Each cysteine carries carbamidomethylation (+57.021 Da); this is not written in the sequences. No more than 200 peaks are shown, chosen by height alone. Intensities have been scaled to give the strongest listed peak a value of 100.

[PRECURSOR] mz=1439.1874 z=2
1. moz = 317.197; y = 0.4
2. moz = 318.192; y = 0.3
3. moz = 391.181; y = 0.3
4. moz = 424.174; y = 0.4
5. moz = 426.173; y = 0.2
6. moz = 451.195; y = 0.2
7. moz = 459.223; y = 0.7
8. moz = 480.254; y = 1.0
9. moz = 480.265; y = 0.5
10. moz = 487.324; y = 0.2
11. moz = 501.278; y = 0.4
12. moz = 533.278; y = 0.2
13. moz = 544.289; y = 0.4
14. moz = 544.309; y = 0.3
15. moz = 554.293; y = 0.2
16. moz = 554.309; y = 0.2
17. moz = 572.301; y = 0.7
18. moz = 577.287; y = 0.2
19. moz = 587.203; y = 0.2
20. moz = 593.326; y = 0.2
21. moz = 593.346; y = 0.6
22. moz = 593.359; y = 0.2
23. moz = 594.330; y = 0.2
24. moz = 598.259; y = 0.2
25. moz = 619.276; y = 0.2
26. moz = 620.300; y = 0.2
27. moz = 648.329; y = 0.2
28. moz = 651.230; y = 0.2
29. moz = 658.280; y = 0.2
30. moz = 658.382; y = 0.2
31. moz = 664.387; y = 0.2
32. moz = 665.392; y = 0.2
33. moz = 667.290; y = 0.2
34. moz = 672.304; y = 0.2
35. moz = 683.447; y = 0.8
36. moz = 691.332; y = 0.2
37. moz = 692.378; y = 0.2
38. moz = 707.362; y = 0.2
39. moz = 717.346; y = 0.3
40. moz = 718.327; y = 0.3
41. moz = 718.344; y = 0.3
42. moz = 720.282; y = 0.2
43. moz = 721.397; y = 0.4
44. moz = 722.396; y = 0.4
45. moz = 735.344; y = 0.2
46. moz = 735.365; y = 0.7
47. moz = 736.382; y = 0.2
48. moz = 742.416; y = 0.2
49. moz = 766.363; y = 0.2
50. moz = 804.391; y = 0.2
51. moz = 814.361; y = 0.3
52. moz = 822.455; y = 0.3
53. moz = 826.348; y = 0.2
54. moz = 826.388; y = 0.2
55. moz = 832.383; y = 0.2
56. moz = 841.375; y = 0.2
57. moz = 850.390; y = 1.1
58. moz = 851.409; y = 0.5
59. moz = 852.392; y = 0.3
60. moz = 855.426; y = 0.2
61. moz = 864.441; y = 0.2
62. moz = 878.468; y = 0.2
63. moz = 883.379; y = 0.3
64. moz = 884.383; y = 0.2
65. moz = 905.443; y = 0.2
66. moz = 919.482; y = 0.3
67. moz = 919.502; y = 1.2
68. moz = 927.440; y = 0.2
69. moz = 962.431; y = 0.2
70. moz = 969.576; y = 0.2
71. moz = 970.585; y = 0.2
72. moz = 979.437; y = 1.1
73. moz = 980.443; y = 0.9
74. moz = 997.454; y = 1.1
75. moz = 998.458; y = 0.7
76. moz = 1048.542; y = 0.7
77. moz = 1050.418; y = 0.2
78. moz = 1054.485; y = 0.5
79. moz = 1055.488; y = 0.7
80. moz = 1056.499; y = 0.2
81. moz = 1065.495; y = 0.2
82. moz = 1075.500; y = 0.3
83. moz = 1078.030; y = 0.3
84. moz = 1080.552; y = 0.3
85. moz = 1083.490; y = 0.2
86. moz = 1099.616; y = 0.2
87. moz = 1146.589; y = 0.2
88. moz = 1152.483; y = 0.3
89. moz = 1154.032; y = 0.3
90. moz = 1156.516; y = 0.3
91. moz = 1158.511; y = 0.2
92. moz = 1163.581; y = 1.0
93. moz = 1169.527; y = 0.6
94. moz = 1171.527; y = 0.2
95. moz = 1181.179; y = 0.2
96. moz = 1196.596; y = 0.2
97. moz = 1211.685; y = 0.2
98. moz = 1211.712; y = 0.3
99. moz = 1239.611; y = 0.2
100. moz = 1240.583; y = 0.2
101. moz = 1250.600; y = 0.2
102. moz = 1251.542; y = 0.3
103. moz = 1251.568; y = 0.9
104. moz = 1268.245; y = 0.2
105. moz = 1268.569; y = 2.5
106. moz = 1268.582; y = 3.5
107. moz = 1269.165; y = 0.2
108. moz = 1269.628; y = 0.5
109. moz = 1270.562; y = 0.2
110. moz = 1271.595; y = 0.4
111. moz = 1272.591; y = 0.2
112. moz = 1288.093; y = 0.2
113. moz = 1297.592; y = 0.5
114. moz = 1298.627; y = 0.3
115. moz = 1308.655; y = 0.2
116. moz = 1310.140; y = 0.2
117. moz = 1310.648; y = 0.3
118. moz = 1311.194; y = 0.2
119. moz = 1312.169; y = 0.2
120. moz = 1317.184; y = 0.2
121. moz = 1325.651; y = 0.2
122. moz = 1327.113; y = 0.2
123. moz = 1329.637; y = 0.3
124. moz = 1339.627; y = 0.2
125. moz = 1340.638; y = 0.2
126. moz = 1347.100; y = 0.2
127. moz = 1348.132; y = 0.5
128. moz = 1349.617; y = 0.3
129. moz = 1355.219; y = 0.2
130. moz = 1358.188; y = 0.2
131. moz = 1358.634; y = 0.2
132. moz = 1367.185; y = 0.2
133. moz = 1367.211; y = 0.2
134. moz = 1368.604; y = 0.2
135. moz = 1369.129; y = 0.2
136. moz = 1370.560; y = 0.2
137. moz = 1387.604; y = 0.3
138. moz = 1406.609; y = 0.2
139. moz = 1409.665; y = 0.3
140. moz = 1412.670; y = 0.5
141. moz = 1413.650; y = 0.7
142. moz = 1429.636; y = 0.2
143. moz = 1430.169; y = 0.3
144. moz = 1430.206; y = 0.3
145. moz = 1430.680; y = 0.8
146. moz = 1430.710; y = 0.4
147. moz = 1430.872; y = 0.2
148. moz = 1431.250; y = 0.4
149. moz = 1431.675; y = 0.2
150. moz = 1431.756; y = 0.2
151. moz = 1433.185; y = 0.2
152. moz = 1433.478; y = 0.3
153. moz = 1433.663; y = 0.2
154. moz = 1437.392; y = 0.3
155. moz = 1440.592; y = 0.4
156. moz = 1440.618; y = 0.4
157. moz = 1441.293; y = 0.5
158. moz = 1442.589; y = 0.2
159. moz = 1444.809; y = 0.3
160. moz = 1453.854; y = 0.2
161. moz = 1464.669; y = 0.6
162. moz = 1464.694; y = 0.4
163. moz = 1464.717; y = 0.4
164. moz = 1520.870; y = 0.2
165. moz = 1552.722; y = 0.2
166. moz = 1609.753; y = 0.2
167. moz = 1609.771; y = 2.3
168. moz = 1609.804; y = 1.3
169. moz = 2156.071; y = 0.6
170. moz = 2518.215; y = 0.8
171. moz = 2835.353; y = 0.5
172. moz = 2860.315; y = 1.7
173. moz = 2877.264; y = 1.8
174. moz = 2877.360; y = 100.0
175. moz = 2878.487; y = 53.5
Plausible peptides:
1. IATNTAYDFGDVPVSYDQ[+0.9840]PTGALYAAR (confidence 0.25)
2. LATNTAYDFGDVPVSYDQ[+0.9840]PTGALYAAR (confidence 0.25)
Observed mass: 2876.360 Da
Peak annotations (first sequence): 317.197 = y3, 480.254 = y4, 544.309 = a6, 554.293 = b6-H2O, 572.301 = b6, 593.346 = y5, 664.387 = y6, 717.346 = b7-H2O, 718.327 = b7-NH3, 718.344 = b7-H2O 13C, 721.397 = y7, 735.365 = b7, 822.455 = y8, 832.383 = b8-H2O, 850.390 = b8, 919.502 = y9, 979.437 = b9-H2O, 980.443 = b9-H2O 13C, 997.454 = b9, 998.458 = b9 13C, 1048.542 = y10, 1054.485 = b10, 1152.483 = b11-NH3, 1163.581 = y11, 1169.527 = b11, 1240.583 = a12, 1251.542 = b12-NH3, 1268.582 = b12, 1288.093 = y24-NH3^2, 1347.100 = y25^2, 1413.650 = y13, 1430.169 = parent-H2O^2, 1430.680 = parent-NH3^2, 1464.694 = b14, 1609.771 = y15, 2877.360 = parent

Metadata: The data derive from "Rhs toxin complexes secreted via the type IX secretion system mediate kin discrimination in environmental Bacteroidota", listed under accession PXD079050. Biological source: Chryseobacterium nematophagum. Conditions of this sample: material: culture supernatant (secreted proteins); genotype: wild type; time: overnight culture; extract: TCA precipitation. The enzyme used for digestion was trypsin. Acquired on timsTOF HT.